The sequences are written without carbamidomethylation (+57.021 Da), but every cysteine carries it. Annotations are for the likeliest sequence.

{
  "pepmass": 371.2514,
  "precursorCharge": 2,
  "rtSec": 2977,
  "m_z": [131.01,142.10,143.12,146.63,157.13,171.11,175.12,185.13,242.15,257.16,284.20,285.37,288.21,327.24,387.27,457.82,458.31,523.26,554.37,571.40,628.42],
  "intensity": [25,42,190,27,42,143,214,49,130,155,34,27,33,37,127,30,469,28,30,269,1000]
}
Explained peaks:
ion	m/z
y1	175.12
y3	387.27
y4	458.31
y5	571.40
y6	628.42
b2	171.11
b3	284.20
y2-17	257.16
y5-17	554.37
a2	143.12
int LA-28	157.13
int LA	185.13
int GLA	242.15
Putative peptide: IGLAIVR
Conf.: 0.99
Formula: C34H64N10O8 | Monoisotopic mass: 740.4909 Da | Intensity explained: 92% | From protein: Carbonyl reductase [NADPH] 1 (CBR1, P16152) | Organism: Homo sapiens | Measured neutral mass: 740.488 Da | Cleavage: one end was not made by the enzyme | Order not fixed by the main ion series: I5-V6

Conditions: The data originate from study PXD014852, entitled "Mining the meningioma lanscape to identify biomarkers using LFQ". The sample derives from Homo sapiens. Label-free global proteomics of surgically resected meningioma tissue and non-tumor controls (dura and arachnoid mater) from individual patients, analysed by WHO grade and radiological parameters to find prognostic markers. This deposit contains a single run from a meningioma tissue sample. Sample conditions: material: brain tumor tissue; clinical group: meningioma. Proteolysis was carried out with trypsin. Instrument used: Q Exactive. Fragmentation used: HCD.